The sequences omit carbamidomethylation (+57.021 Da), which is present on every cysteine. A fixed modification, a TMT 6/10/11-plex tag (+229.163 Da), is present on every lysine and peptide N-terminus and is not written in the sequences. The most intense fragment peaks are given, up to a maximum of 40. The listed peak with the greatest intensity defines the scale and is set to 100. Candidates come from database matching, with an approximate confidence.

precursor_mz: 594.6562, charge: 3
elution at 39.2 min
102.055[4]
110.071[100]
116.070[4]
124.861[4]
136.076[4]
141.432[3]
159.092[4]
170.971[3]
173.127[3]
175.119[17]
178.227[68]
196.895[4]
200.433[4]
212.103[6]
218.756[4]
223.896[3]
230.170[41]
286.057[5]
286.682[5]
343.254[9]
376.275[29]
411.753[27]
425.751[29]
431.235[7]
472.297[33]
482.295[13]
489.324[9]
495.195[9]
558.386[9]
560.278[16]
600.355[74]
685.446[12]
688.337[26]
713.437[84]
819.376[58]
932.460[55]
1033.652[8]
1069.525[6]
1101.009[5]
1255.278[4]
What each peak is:
  175.119 y1 +R
  431.235 y3 +QQ
  560.278 y4 +E
  688.337 y5 +Q
  819.376 y6 +M
  932.460 y7 +I
  1069.525 y8 +H
  343.254 b1 +L
  472.297 b2 +E
  600.355 b3 +Q
  713.437 b4 +L
  425.751 b5^2 +H
  482.295 b6^2 +I
  685.446 a4
  102.055 imm E
  110.071 imm H
  230.170 whole tag
Assignment: LEQLHIMQEQQR - high, 99%
Calculated monoisotopic mass: 1780.9457 Da
Mass error: +0.6 ppm
Backbone bonds with an ion: 10 of 11
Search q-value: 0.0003
Protein match: SCY1-like protein 2 (Scyl2, A0A0G2JVC2)

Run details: The sample was taken from Rattus norvegicus. The digesting enzyme was trypsin. The instrument in this experiment was Q Exactive; ions were fragmented by HCD.